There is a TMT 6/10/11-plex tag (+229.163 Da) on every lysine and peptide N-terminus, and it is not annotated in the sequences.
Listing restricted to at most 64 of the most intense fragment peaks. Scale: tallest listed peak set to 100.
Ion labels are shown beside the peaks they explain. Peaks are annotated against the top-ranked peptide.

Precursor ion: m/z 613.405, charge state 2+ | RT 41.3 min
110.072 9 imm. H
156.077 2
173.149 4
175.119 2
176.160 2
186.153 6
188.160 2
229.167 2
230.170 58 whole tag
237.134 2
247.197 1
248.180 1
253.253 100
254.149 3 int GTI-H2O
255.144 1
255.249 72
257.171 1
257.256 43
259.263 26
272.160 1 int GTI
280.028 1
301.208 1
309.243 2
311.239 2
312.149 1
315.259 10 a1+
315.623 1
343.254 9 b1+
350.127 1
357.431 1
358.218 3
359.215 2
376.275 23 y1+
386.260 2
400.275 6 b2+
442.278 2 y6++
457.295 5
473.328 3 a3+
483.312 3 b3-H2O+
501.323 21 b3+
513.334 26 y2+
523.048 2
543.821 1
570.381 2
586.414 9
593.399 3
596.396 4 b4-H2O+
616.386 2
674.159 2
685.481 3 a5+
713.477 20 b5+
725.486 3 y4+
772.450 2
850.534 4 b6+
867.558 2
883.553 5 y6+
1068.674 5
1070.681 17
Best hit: LGTIVHK (fairly high)
Formula: C51[13C]8H102N12[15N]2O13; Calculated mass: 1224.7960 Da; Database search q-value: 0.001; Observed mass: 1224.795 Da; Residues whose order the peaks leave open: I4-V5

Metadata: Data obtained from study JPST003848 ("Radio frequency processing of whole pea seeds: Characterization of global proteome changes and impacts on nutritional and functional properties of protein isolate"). Source organism: Lathyrus oleraceus subsp. oleraceus. The sample: material: seed protein isolate. Peptides were generated by digestion with trypsin. Recorded on Q Exactive.